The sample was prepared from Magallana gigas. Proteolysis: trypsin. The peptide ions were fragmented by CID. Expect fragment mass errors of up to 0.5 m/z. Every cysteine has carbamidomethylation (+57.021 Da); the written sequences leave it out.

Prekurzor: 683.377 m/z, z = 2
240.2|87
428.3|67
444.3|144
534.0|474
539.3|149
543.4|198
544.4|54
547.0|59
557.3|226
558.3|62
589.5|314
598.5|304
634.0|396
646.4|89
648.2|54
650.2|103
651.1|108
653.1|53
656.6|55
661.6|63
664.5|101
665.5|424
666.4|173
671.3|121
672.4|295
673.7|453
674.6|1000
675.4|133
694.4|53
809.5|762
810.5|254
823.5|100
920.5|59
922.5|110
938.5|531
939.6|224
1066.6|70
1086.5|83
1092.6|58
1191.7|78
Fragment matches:
444.3	y4
543.4	y5
672.4	y6
809.5	y7
938.5	y8
1066.6	y9
534.0	y9^2
598.5	y10^2
634.0	y11^2
428.3	b4
557.3	b5
694.4	b6
823.5	b7
922.5	b8
1092.6	b10
547.0	b10^2
1191.7	b11
920.5	y8-18
589.5	y10-18^2
539.3	b5-18
674.6	prec-18^2
544.4	y5 iso1
558.3	b5 iso1
810.5	y7 iso1
939.6	y8 iso1
Plausible peptides:
1) VAEKEHEVAVVR [99%]
Modifications: none | Molecular formula: C59H100N18O19 | Theoretical neutral mass: 1364.7412 Da | Share of listed intensity explained: 74% | Backbone bonds with an ion: 10 of 11 | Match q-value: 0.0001